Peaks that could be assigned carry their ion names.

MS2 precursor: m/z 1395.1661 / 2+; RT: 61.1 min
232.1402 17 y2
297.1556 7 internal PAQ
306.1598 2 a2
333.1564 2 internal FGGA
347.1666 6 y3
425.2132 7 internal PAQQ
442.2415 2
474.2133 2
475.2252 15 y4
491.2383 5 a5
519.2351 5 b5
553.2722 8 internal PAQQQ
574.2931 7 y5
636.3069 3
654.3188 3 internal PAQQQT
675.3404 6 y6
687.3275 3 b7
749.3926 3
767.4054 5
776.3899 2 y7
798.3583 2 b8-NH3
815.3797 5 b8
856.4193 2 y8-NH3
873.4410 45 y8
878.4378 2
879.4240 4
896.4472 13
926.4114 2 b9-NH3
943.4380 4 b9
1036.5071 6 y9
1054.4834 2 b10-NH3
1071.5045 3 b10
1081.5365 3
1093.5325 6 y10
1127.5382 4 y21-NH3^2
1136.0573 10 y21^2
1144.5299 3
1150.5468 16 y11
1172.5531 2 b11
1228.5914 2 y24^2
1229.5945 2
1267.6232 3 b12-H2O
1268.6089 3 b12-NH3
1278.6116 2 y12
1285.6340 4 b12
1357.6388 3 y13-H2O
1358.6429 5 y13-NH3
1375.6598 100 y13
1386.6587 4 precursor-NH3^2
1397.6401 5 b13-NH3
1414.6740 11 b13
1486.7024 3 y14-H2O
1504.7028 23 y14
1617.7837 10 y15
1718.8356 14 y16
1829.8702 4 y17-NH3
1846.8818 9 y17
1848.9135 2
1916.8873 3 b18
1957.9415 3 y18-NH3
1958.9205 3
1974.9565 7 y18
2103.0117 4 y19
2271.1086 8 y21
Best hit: WFGGAPAQQQTLEPQGGYPTTVQDGR
Confidence: 0.99
Also possible: none
Error: -1.0 ppm; Share of listed intensity explained: 90%; Cleavages seen: 20 of 25; Source protein: Lipoprotein (Pden_4100, A1B9H2); Protein positions: 32-57; Organism: Paracoccus denitrificans; Precursor neutral mass: 2788.318 Da; Stretches of unproven order: W1-F2, G3-A5, P6-A7, G25-R26

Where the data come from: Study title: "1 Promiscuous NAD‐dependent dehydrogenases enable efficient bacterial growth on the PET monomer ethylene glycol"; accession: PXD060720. The origin of the sample is Paracoccus denitrificans SD1. Experimental condition: material: cells. enzyme=trypsin. Fragment spectra were generated by HCD and measured on Orbitrap Exploris 480.